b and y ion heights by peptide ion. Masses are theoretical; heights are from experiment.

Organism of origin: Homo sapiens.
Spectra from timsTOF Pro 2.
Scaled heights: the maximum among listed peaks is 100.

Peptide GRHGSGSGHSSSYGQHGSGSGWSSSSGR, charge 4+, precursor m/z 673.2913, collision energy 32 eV
417.192 → 100 b9++
460.708 → 47 b10++
493.237 → 42 y5
504.224 → 27 b11++
580.269 → 54 y6
696.317 → 11 b8
717.311 → 59 y15++
721.811 → 56 b15++
766.348 → 11 y7
823.369 → 38 y8
885.875 → 22 y18++
929.391 → 55 y19++
967.423 → 11 y10
1054.455 → 24 y11
1111.476 → 56 y12
1248.535 → 40 y13

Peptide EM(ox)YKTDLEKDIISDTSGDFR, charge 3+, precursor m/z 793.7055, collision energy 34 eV
277.085 → 29 b2
322.187 → 100 y2
555.775 → 35 y10++
577.774 → 72 b9++
581.268 → 43 y5
613.288 → 61 y11++
635.287 → 30 b10++
669.291 → 36 b5
677.336 → 45 y12++
682.315 → 21 y6
691.829 → 40 b11++
748.371 → 39 b12++
784.318 → 69 b6
797.342 → 20 y7
798.399 → 30 y14++
884.374 → 43 y8
899.924 → 12 b15++
906.437 → 9 y16++
997.458 → 31 y9
1026.445 → 45 b8
1029.465 → 27 b18++
1052.016 → 19 y18++
1110.543 → 19 y10
1225.570 → 10 y11

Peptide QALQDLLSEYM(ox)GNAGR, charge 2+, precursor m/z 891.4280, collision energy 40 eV
474.242 → 83 y5
621.277 → 17 y6
669.357 → 80 b6
782.441 → 36 b7
784.341 → 44 y7
913.383 → 17 y8
1000.415 → 72 y9
1113.499 → 16 y10
1469.669 → 100 y13
1607.737 → 16 b15

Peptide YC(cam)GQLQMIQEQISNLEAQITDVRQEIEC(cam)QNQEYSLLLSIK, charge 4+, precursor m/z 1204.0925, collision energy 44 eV
573.397 → 23 y5
686.481 → 24 y6
750.324 → 20 b6
798.409 → 100 y13++
936.576 → 12 y8
994.448 → 33 b8
1579.724 → 9 b13

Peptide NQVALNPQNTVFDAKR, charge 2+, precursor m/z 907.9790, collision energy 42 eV
243.109 → 12 b2
342.177 → 69 b3
374.251 → 55 y3
413.214 → 81 b4
489.278 → 59 y4
526.298 → 100 b5
636.346 → 31 y5
640.341 → 54 b6
735.415 → 57 y6
737.394 → 46 b7
836.462 → 55 y7
865.453 → 55 b8
950.505 → 12 y8
1078.564 → 12 y9
1175.617 → 80 y10
1289.660 → 12 y11
1402.744 → 37 y12
1441.707 → 27 b13
1473.781 → 60 y13
1572.849 → 19 y14
1640.839 → 27 b15

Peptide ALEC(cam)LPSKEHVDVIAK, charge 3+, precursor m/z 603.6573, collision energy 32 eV
185.128 → 53 b2
218.150 → 26 y2
331.234 → 51 y3
430.302 → 94 y4
519.801 → 44 y9++
545.329 → 53 y5
563.317 → 89 y10++
583.287 → 100 b10++
587.286 → 45 b5
611.843 → 78 y11++
644.398 → 56 y6
668.385 → 65 y12++
739.869 → 12 b13++
748.401 → 34 y13++
781.457 → 48 y7
812.922 → 83 y14++
910.499 → 36 y8
1125.626 → 12 y10
1222.679 → 54 y11

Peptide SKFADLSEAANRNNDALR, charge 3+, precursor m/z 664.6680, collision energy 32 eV
216.134 → 5 b2
275.137 → 3 b5++
288.203 → 5 y2
359.240 → 23 y3
363.203 → 13 b3
375.195 → 9 b7++
429.731 → 3 y7++
434.240 → 11 b4
474.267 → 3 y4
486.752 → 4 y8++
522.271 → 8 y9++
549.267 → 12 b5
557.789 → 14 y10++
588.310 → 10 y5
622.311 → 8 y11++
645.826 → 5 b12++
662.351 → 3 b6
665.827 → 30 y12++
702.353 → 5 y6
702.847 → 1 b13++
722.369 → 34 y13++
749.383 → 2 b7
759.868 → 4 b14++
779.882 → 33 y14++
815.401 → 53 y15++
817.382 → 3 b15++
852.900 → 3 b16++
878.425 → 3 b8
888.935 → 100 y16++
949.463 → 3 b9
952.982 → 2 y17++
972.497 → 3 y8
1020.500 → 1 b10
1114.571 → 1 y10
1243.614 → 1 y11

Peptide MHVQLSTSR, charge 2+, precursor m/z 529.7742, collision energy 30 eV
262.151 → 40 y2
269.107 → 43 b2
363.199 → 7 y3
368.175 → 25 b3
450.231 → 5 y4
496.234 → 13 b4
563.315 → 39 y5
609.318 → 12 b5
691.373 → 100 y6
790.442 → 75 y7
797.397 → 5 b7
884.429 → 18 b8
927.501 → 5 y8

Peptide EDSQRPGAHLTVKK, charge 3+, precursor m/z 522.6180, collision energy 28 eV
245.077 → 14 b2
275.208 → 26 y2
332.109 → 14 b3
363.237 → 38 y6++
374.276 → 14 y3
398.756 → 14 y7++
427.266 → 14 y8++
460.167 → 7 b4
475.324 → 66 y4
475.793 → 44 y9++
489.723 → 80 b9++
546.265 → 69 b10++
553.843 → 34 y10++
588.408 → 73 y5
596.789 → 50 b11++
616.269 → 15 b5
617.873 → 28 y11++
646.323 → 24 b12++
661.389 → 100 y12++
710.371 → 47 b13++
713.321 → 11 b6
718.902 → 66 y13++
725.467 → 17 y6
770.343 → 16 b7
796.504 → 8 y7
841.380 → 32 b8
853.525 → 8 y8
950.578 → 7 y9
978.439 → 19 b9
1091.523 → 14 b10
1192.571 → 4 b11
1291.639 → 7 b12

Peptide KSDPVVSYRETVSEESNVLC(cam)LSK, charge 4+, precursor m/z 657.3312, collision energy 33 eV
428.214 → 13 b4
507.260 → 49 y4
620.344 → 100 y5
633.306 → 45 y11++
719.412 → 34 y6
789.394 → 58 b14++
833.455 → 47 y7
954.453 → 22 b17++
957.467 → 12 y16++
1178.572 → 48 y10

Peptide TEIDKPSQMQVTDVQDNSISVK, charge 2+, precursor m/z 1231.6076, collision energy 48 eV
587.304 → 100 b5
762.399 → 100 y7
890.458 → 43 y8
1205.601 → 43 y11
1432.728 → 96 y13

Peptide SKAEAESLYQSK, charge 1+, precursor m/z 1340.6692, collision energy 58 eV
525.267 → 12 y4
638.351 → 32 y5
703.326 → 14 b7
725.383 → 76 y6
816.410 → 47 b8
854.425 → 39 y7
925.463 → 100 y8
979.473 → 42 b9
1054.505 → 56 y9
1107.532 → 13 b10
1125.542 → 54 y10
1194.564 → 12 b11